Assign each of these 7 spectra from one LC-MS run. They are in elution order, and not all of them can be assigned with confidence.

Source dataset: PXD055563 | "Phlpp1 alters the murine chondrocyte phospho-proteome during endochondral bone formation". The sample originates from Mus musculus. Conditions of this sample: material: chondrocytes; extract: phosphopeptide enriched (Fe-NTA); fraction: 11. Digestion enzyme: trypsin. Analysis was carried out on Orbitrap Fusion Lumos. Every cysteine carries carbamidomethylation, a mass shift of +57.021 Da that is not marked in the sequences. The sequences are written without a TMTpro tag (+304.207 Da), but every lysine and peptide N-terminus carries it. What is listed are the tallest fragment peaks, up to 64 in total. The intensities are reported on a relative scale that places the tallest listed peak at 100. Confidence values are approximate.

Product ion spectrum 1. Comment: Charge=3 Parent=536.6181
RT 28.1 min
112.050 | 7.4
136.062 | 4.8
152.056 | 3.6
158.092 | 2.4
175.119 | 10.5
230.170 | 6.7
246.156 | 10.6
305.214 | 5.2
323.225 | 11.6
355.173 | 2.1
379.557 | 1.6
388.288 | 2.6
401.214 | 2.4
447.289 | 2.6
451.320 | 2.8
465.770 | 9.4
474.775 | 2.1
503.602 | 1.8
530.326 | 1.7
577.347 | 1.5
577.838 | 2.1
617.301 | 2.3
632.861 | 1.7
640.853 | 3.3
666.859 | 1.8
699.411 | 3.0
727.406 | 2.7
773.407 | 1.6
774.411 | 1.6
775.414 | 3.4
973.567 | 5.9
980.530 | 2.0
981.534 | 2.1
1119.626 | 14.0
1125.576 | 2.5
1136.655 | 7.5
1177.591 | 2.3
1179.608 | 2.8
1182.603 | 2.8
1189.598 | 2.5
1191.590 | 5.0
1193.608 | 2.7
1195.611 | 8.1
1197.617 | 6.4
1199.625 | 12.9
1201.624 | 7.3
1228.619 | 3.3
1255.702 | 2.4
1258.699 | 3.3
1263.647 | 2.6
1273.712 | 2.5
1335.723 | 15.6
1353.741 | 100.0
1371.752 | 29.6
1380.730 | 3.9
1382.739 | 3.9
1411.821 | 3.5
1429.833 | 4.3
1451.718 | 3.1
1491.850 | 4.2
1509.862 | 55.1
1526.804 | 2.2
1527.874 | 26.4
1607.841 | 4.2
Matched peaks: 175.119 = y1 +R, 246.156 = y2 +A, 617.301 = y5 +QDQ, 1119.626 = b4, 158.092 = y1-NH3, 447.289 = b3-H3PO4^2+, 1136.655 = b5-H3PO4, 632.861 = b6-H3PO4^2+, 1607.841 = precursor, 305.214 = intact tag
Candidate peptides:
1. SKS(+79.97)QDQAR (0.55)
2. S(+79.97)KSQDQAR (0.30)
Same sequence; the site is what is uncertain.

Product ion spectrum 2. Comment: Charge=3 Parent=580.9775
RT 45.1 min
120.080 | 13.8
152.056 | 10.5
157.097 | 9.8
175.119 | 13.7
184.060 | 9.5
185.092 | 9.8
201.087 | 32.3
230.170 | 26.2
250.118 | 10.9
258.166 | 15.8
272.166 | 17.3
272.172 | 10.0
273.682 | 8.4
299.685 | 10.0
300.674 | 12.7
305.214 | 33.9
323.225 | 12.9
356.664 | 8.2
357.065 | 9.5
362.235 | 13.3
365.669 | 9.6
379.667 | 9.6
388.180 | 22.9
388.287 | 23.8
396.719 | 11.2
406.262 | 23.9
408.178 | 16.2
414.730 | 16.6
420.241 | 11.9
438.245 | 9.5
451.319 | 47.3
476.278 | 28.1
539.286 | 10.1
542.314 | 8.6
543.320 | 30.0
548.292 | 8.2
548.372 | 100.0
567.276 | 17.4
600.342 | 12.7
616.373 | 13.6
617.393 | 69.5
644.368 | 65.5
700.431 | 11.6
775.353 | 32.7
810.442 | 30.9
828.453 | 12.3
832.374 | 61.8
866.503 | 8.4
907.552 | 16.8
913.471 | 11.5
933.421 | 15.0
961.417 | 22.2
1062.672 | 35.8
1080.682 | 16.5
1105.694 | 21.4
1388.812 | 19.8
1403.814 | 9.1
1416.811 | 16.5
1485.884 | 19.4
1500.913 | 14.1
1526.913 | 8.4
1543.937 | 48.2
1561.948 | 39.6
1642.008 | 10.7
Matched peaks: 451.319 = y1 +K, 548.372 = y2 +P, 913.471 = y5 +PTS(+79.97), 406.262 = b1 +T, 543.320 = b2 +H, 272.166 = b2^2+, 644.368 = b3 +T, 828.453 = b5 +PS, 414.730 = b5^2+, 617.393 = y3-H3PO4, 810.442 = b5-H2O, 548.292 = b8-H3PO4^2+, 616.373 = a3, 305.214 = intact tag
Candidate peptides:
1. THTPSPTS(+79.97)PK (0.98)
Formula: C61[13C]14H124N15[15N]4O25P | Source protein: Adenylyl cyclase-associated protein 2 (Cap2, Q9CYT6) | Residues whose order the peaks leave open: P4-S5, P6-S8

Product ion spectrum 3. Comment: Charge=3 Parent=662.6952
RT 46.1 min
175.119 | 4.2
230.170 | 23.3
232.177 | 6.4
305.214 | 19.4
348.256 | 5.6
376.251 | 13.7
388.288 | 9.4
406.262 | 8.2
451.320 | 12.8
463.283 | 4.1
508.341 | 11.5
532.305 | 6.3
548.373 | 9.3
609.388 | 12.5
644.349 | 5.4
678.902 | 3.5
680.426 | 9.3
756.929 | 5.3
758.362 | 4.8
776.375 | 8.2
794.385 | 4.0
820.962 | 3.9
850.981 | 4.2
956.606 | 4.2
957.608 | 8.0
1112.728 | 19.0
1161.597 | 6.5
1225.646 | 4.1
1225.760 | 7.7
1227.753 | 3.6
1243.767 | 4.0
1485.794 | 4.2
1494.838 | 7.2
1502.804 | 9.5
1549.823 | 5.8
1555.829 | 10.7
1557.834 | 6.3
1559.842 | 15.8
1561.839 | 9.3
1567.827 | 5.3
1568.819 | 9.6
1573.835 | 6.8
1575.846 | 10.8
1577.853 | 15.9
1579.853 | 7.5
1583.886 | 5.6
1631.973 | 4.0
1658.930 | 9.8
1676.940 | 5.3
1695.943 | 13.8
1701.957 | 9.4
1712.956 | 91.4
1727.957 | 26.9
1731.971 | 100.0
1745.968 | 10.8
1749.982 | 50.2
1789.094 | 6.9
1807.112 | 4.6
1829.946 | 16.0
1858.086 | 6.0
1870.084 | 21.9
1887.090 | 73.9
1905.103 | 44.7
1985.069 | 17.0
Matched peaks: 451.320 = y1 +K, 508.341 = y2 +G, 609.388 = y3 +T, 680.426 = y4 +A, 1112.728 = y5 +K, 1227.753 = y6 +D, 678.902 = y7^2+ +E, 376.251 = b1 +A, 463.283 = b2 +S, 756.929 = y9-H3PO4^2+, 532.305 = b3-H3PO4, 776.375 = b5-H3PO4, 348.256 = a1, 305.214 = intact tag
Candidate peptides:
1. ASS(+79.97)EDKATGK (0.90)
Formula: C63[13C]21H144N15[15N]6O30P | Residues whose order the peaks leave open: none

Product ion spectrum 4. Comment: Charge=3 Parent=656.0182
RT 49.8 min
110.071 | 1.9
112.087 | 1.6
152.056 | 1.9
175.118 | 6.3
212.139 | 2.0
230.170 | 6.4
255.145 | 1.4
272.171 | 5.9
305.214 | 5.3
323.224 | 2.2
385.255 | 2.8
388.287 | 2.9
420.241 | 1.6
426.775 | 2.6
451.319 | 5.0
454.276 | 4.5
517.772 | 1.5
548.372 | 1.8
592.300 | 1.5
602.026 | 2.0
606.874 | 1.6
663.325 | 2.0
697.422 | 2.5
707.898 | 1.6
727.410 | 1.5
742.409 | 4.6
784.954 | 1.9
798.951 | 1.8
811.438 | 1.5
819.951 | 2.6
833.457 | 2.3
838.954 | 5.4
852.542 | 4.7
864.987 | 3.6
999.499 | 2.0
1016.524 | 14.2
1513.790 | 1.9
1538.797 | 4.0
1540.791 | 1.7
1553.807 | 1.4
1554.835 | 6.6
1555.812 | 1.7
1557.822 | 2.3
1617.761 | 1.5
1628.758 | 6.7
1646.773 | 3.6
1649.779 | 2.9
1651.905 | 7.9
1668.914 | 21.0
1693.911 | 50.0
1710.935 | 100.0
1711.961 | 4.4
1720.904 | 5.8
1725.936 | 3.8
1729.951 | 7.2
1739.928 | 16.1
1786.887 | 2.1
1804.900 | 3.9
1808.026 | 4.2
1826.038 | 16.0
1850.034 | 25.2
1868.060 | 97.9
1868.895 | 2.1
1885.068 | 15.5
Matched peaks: 175.118 = y1 +R, 272.171 = y2 +P, 385.255 = y3 +L, 852.542 = b2 +KD, 426.775 = b2^2+, 707.898 = b6^2+, 255.145 = y2-NH3, 454.276 = y4-H3PO4, 1016.524 = y8-H3PO4, 742.409 = b7-H3PO4^2+, 798.951 = b8-H3PO4^2+, 112.087 = Imm-R-NH3, 305.214 = intact tag
Candidate peptides:
1. KDENYRS(+79.97)LPR (0.90)
Formula: C70[13C]14H139N20[15N]4O27P | Source protein: Partitioning defective 3 homolog (Pard3, Q99NH2) | Residues whose order the peaks leave open: K1-D2, E3-R6

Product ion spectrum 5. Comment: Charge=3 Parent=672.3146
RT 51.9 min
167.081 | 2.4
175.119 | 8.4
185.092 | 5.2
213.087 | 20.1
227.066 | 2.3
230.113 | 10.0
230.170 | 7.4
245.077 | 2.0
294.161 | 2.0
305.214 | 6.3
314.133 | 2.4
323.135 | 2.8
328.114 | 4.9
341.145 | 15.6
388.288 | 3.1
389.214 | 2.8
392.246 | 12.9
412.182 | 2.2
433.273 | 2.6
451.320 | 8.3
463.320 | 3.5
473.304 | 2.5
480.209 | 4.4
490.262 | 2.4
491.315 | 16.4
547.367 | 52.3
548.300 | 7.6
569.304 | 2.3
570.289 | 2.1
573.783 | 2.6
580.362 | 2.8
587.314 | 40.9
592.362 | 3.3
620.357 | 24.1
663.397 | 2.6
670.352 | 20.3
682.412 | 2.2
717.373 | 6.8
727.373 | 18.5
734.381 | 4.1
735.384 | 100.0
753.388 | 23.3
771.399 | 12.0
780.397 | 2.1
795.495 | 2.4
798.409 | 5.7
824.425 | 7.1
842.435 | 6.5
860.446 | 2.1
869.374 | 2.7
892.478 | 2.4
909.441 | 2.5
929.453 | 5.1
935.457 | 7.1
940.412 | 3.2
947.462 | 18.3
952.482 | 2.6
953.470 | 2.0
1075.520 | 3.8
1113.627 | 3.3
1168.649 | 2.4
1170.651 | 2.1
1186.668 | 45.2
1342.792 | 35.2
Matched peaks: 175.119 = y1 +R, 389.214 = y3 +DV, 490.262 = y4 +T, 587.314 = y5 +P, 294.161 = y5^2+, 869.374 = y7 +TT(+79.97), 940.412 = y8 +A, 392.246 = b1 +S, 491.315 = b2 +V, 620.357 = b3 +E, 735.384 = b4 +D, 947.462 = b6 +PD, 1075.520 = b7 +Q, 569.304 = y5-H2O, 570.289 = y5-NH3, 670.352 = y6-H3PO4, 771.399 = y7-H3PO4, 842.435 = y8-H3PO4, 473.304 = b2-H2O, 717.373 = b4-H2O, 929.453 = b6-H2O, 463.320 = a2, 592.362 = a3, 185.092 = int DP-CO, 213.087 = int DP, 227.066 = int ED-H2O, 245.077 = int ED, 314.133 = int PTD, 328.114 = int DPD, 341.145 = int PDQ, 412.182 = int PDQA, 305.214 = intact tag
Candidate peptides:
1. SVEDPDQATT(+79.97)PTDVR (0.98)
Formula: C74[13C]7H133N20[15N]2O35P | Source protein: G1/S-specific cyclin-D2 (Ccnd2, P30280) | Residues whose order the peaks leave open: P5-D6, T9-T10, D13-V14

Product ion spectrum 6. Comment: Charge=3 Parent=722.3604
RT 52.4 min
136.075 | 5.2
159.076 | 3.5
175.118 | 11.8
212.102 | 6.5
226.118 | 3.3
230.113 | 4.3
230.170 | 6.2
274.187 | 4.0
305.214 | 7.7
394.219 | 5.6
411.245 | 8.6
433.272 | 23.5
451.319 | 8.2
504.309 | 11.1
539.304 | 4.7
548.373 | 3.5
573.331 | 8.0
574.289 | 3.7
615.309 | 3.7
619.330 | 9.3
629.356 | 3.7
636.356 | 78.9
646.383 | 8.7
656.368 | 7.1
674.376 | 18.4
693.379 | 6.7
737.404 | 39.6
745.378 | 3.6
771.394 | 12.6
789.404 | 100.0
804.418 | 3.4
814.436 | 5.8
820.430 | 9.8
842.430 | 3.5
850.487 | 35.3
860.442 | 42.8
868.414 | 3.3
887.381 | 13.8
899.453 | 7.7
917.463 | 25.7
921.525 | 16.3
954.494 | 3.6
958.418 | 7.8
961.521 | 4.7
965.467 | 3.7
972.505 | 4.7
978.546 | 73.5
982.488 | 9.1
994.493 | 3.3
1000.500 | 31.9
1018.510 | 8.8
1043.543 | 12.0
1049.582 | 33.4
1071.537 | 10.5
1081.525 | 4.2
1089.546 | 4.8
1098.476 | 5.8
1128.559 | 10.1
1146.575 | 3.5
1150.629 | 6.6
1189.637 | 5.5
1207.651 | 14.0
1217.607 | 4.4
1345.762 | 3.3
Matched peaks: 175.118 = y1 +R, 274.187 = y2 +V, 411.245 = y3 +H, 539.304 = y4 +Q, 636.356 = y5 +P, 737.404 = y6 +T, 850.487 = y7 +L, 921.525 = y8 +A, 978.546 = y9 +G, 1049.582 = y10 +A, 1150.629 = y11 +T, 1207.651 = y12 +G, 433.272 = b1 +Q, 504.309 = b2 +A, 887.381 = b5 +S(+79.97)TD, 958.418 = b6 +A, 394.219 = y3-NH3, 619.330 = y5-NH3, 961.521 = y9-NH3, 1189.637 = y12-H2O, 573.331 = b3-H3PO4, 674.376 = b4-H3PO4, 789.404 = b5-H3PO4, 860.442 = b6-H3PO4, 917.463 = b7-H3PO4, 1018.510 = b8-H3PO4, 1098.476 = b8-H2O, 1089.546 = b9-H3PO4, 1146.575 = b10-H3PO4, 1217.607 = b11-H3PO4, 159.076 = int GT, 212.102 = int AGT-H2O, 226.118 = int PQ, 230.113 = int AGT, 305.214 = intact tag
Candidate peptides:
1. QAS(+79.97)TDAGTAGALTPQHVR (0.85)
2. QAST(+79.97)DAGTAGALTPQHVR (0.15)
Same sequence; the site is what is uncertain.
Formula: C81[13C]7H147N26[15N]2O33P | Source protein: Transcriptional coactivator YAP1 (Yap1, P46938) | Residues whose order the peaks leave open: S3-D5

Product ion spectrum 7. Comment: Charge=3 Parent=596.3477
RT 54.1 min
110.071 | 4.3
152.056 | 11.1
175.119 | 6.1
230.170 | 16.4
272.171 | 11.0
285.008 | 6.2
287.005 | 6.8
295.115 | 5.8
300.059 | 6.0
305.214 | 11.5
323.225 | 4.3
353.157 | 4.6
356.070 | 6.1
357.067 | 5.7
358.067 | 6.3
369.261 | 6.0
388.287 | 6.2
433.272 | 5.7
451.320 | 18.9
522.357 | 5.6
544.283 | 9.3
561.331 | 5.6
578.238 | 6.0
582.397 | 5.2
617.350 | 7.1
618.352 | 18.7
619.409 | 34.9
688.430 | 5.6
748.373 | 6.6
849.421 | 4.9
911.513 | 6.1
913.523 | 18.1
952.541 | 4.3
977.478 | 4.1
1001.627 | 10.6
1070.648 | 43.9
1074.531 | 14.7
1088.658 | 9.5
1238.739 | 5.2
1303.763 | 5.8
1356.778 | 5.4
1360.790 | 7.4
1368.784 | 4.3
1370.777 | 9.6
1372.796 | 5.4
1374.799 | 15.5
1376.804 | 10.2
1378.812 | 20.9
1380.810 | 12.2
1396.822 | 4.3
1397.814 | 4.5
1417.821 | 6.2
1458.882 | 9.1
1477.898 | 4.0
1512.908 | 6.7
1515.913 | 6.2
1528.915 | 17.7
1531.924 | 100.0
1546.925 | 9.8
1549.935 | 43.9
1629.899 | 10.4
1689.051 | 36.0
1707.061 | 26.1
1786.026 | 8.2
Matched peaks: 451.320 = y1 +K, 522.357 = y2 +A, 619.409 = y3 +P, 369.261 = b1^2+ +K, 1001.627 = b3 +TY, 688.430 = y4-H3PO4, 952.541 = y6-H3PO4, 1070.648 = b4-H3PO4, 1238.739 = b6-H3PO4, 305.214 = intact tag
Candidate peptides:
1. KTYS(+79.97)PAK (0.99)
Formula: C60[13C]21H135N12[15N]6O23P | Source protein: Replication factor C subunit 1 (Rfc1, P35601) | Residues whose order the peaks leave open: T2-Y3